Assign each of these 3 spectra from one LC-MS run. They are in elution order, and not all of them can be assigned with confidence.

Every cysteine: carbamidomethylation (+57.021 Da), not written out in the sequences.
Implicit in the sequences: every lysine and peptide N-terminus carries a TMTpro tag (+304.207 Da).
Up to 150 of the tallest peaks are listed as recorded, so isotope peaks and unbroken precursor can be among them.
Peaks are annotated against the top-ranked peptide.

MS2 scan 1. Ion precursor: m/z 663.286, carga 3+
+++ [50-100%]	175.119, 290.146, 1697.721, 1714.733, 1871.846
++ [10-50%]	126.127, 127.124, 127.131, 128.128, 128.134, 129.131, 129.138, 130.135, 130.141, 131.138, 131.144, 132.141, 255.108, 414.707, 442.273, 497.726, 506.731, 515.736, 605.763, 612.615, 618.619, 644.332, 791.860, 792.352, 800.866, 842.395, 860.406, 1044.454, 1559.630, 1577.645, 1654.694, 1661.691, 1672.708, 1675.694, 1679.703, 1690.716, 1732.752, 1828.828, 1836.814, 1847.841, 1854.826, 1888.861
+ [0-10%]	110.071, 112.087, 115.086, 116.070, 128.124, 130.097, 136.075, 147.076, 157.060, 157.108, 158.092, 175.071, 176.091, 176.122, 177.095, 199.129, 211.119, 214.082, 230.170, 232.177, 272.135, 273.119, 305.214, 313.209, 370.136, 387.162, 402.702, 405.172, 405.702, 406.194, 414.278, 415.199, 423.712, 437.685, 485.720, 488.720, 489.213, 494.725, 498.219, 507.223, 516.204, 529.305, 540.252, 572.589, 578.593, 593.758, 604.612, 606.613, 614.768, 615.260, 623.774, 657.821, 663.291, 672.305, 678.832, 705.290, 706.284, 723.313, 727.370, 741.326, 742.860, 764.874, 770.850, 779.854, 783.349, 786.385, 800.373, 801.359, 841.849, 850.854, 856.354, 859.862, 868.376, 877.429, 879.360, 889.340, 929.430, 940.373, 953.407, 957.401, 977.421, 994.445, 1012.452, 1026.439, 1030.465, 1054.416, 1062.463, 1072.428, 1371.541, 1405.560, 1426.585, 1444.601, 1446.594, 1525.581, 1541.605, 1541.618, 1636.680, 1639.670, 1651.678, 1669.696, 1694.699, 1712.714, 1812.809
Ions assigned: 110.07 (imm(H)), 112.09 (imm(R-17)), 126.13 (tag reporter), 127.12 (tag reporter), 127.13 (tag reporter), 128.12 (tag reporter), 128.13 (tag reporter), 128.13 (tag reporter), 129.13 (tag reporter), 129.14 (tag reporter), 130.14 (tag reporter), 130.14 (tag reporter), 131.14 (tag reporter), 131.14 (tag reporter), 132.14 (tag reporter), 157.11 (y1-18), 158.09 (y1-17), 175.12 (y1), 176.12 (y1 M+1), 272.14 (y2-18), 273.12 (y2-17), 290.15 (y2), 305.21 (tag ion), 387.16 (y3-18), 405.17 (y3), 414.28 (a1), 414.71 (y6-18(2+)), 415.20 (y6-17(2+)), 423.71 (y6(2+)), 442.27 (b1), 515.74 (y8-98(2+)), 516.20 (y4-18), 529.31 (b2), 623.77 (y10-98(2+)), 644.33 (b3), 672.31 (y5-18), 678.83 (b9-98(2+)), 727.37 (b4-18), 800.87 (b11-98(2+)), 842.40 (b5-18), 860.41 (b5), 929.43 (b6-98), 1030.47 (y8-98), 1044.45 (b7-98)
Candidates, best first:
#1 HSDTDS[Phospho]DRREDDR | firm, 99%
Elemental formula: C67[13C]7H120N25[15N]2O35P

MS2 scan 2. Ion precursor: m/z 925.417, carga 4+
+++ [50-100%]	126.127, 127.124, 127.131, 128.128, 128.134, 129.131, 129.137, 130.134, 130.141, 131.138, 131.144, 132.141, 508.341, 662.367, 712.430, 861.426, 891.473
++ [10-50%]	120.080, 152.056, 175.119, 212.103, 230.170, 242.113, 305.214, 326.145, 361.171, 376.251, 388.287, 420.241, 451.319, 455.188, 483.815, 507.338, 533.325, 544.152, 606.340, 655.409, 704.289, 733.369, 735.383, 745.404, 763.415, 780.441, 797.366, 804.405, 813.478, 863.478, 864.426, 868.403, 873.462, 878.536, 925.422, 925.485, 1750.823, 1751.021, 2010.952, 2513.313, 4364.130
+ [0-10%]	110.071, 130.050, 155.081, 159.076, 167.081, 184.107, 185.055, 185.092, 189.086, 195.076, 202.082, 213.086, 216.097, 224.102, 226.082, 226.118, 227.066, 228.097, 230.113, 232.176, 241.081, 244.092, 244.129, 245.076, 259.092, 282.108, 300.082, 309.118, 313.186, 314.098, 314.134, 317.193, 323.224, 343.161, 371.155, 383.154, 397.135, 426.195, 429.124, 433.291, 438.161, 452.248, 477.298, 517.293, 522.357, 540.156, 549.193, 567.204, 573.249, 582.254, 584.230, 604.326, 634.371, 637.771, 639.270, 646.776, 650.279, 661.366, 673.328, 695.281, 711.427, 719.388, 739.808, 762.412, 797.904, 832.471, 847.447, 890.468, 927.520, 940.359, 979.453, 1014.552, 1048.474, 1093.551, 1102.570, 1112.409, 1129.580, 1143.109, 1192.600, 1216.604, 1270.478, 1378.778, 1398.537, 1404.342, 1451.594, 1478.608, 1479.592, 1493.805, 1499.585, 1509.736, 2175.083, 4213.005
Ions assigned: 120.08 (imm(F)), 126.13 (tag reporter), 127.12 (tag reporter), 127.13 (tag reporter), 128.13 (tag reporter), 128.13 (tag reporter), 129.13 (tag reporter), 129.14 (tag reporter), 130.13 (tag reporter), 130.14 (tag reporter), 131.14 (tag reporter), 131.14 (tag reporter), 132.14 (tag reporter), 305.21 (tag ion), 314.13 (int. PDT), 326.15 (int. PNN), 371.16 (int. PDTG), 420.24 (b1), 451.32 (y1), 455.19 (int. PNNE), 508.34 (y2), 533.33 (b2), 584.23 (int. PNNEE), 634.37 (a3), 655.41 (y3), 662.37 (b3), 712.43 (y4), 745.40 (b4-18), 763.42 (b4), 797.90 (y13-18(2+)), 813.48 (y5), 863.48 (a5), 873.46 (b5-18), 891.47 (b5), 925.42 (precursor(4+)), 927.52 (y6), 1014.55 (y7), 1102.57 (b7), 1129.58 (y8), 1216.60 (b8)
Candidates, best first:
#1 DLETQPNNEEENSDS[Phospho]PDTGLDSNTGFGK | fair, 70%
#2 DLETQPNNEEENS[Phospho]DSPDTGLDSNTGFGK | speculative, 20%
#3 DLETQPNNEEENSDSPDT[Phospho]GLDSNTGFGK | speculative, 5%

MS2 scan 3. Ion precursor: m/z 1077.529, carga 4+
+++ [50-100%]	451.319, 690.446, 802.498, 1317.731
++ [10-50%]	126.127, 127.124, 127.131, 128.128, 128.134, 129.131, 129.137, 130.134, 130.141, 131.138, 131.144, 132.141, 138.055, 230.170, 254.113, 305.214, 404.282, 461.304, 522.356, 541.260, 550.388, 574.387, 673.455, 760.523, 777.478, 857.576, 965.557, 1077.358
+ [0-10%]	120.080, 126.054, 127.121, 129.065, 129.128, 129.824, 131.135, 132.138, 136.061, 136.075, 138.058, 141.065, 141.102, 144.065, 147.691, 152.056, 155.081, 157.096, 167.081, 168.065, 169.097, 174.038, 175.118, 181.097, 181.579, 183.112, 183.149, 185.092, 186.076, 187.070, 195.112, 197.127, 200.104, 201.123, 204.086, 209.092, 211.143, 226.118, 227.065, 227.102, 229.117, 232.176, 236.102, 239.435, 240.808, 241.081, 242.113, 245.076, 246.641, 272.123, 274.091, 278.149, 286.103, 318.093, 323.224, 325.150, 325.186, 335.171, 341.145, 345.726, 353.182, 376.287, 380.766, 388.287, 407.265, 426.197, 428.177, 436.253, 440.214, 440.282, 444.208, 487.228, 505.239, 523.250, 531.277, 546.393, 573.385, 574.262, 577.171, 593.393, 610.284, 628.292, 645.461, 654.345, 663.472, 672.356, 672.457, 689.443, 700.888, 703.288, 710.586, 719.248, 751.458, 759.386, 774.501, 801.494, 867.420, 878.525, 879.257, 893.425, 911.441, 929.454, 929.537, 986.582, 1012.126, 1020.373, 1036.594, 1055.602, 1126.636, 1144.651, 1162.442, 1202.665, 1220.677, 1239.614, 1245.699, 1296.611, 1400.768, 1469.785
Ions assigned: 126.13 (tag reporter), 127.12 (tag reporter), 127.12 (tag reporter), 127.13 (tag reporter), 128.13 (tag reporter), 128.13 (tag reporter), 129.13 (tag reporter), 129.13 (tag reporter), 129.14 (tag reporter), 130.13 (tag reporter), 130.14 (tag reporter), 131.14 (tag reporter), 131.14 (tag reporter), 131.14 (tag reporter), 132.14 (tag reporter), 132.14 (tag reporter), 141.10 (int. AP-28), 157.10 (int. PS-28), 167.08 (int. PS-18), 169.10 (int. AP), 183.11 (int. SI-18), 185.09 (int. PS), 187.07 (int. DA), 195.11 (int. PP), 201.12 (int. SI), 209.09 (int. EP-18), 227.10 (int. EP), 229.12 (int. VE), 254.11 (int. PSS-18), 272.12 (int. PSS), 305.21 (tag ion), 318.09 (int. DSD), 345.73 (y4(2+)), 353.18 (int. PPSA), 376.29 (a1), 404.28 (b1), 440.21 (int. PPSAS), 444.21 (int. PSSAT), 451.32 (y1), 461.30 (b2), 522.36 (y2), 541.26 (int. PPSAST), 546.39 (a3), 574.39 (b3), 593.39 (y3), 645.46 (a4), 673.46 (b4), 690.45 (y4), 700.89 (y12-98(2+)), 774.50 (a5), 777.48 (y5), 802.50 (b5), 878.53 (y6), 965.56 (y7), 986.58 (b7), 1036.59 (y8), 1055.60 (b8-18), 1126.64 (b9-18), 1144.65 (b9), 1202.67 (y10-18), 1220.68 (y10), 1245.70 (b10), 1317.73 (y11), 1400.77 (y12-98)
Candidates, best first:
#1 VGIVEPSSATSGDSDDAAPSSSSILSST[Phospho]PPSASTSPAAK | fair, 75%

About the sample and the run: The sample was taken from Mus musculus. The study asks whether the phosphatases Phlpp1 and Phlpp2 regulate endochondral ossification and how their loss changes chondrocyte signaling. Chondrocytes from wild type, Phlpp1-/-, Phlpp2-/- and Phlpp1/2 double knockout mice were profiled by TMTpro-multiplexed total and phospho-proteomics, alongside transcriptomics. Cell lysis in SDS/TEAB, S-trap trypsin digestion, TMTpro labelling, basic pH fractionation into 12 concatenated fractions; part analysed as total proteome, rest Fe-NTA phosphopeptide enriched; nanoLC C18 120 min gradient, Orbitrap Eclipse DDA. The sample: material: chondrocytes; extract: phosphopeptide enriched (Fe-NTA); fraction: 08. The protease used was trypsin.